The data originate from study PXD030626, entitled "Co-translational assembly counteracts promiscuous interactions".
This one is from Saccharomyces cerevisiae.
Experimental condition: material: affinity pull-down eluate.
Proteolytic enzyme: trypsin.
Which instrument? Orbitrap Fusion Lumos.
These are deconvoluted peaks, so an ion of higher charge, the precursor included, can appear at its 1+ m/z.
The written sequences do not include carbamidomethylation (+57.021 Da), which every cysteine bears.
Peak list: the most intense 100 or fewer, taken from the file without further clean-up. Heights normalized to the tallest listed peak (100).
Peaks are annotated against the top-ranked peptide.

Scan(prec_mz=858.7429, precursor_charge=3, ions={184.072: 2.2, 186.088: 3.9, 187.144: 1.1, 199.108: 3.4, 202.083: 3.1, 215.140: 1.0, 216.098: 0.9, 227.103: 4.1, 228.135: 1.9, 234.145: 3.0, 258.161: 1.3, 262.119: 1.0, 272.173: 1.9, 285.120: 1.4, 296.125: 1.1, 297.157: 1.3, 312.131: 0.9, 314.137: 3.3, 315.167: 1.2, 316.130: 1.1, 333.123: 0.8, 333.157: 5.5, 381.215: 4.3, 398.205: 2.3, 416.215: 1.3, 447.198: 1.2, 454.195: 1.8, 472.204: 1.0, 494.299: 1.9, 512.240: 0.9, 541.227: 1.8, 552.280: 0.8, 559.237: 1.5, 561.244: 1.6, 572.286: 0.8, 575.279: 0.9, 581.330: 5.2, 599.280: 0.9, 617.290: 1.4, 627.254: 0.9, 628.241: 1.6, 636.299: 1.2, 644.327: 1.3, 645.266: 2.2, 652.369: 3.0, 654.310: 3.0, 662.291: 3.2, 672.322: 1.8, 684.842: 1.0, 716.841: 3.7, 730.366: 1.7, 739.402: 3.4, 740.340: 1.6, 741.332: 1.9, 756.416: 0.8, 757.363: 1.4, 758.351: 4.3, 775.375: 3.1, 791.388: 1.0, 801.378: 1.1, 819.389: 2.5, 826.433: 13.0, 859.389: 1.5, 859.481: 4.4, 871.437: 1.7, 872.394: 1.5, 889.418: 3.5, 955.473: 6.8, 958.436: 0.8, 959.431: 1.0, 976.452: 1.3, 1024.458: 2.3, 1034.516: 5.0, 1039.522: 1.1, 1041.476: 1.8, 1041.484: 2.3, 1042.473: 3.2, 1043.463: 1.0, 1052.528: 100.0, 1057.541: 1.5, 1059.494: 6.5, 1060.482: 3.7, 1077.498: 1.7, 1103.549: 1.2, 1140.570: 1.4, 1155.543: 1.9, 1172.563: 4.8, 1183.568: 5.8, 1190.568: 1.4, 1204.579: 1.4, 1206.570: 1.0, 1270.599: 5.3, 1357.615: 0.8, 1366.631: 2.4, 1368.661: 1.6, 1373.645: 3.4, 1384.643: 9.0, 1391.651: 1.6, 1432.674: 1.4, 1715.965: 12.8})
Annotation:
184.07	NS-H2O internal
186.09	b2
187.14	TI-CO internal
199.11	PE-CO internal
202.08	NS internal
215.14	TI internal
216.10	NT internal
227.10	PE internal
228.14	IN internal
234.15	y2
262.12	FN internal
296.13	PES-H2O internal
297.16	INS-H2O internal
314.14	PES internal
315.17	INS internal
316.13	b3-NH3
333.12	NSM internal
333.16	b3
381.22	y3
416.22	TINS internal
447.20	b4
472.20	PESSA internal
494.30	y4
559.24	PESSAS internal
561.24	b5
581.33	y5
645.27	b6-NH3
652.37	y6
662.29	b6
739.40	y7
757.36	b7-H2O
758.35	b7-NH3
775.38	b7
826.43	y8
872.39	b8-NH3
889.42	b8
955.47	y9
958.44	b9-H2O
959.43	b9-NH3
976.45	b9
1034.52	y10-H2O
1052.53	y10
1059.49	b10-H2O
1077.50	b10
1172.56	b11-H2O
1183.57	y11
1270.60	y12
1366.63	y13-H2O
1373.65	b13-H2O
1384.64	y13
1391.65	b13
Possible peptides:
#1 NAFNNTINSTINSMPESSASLFSK	99%
Modifications: none
Share of listed intensity explained: 73%
Bonds covered: 21 of 23
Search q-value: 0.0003
Protein: PX domain-containing protein LEC1 (LEC1, Q06839)
Species: Saccharomyces cerevisiae
Observed mass: 2573.207 Da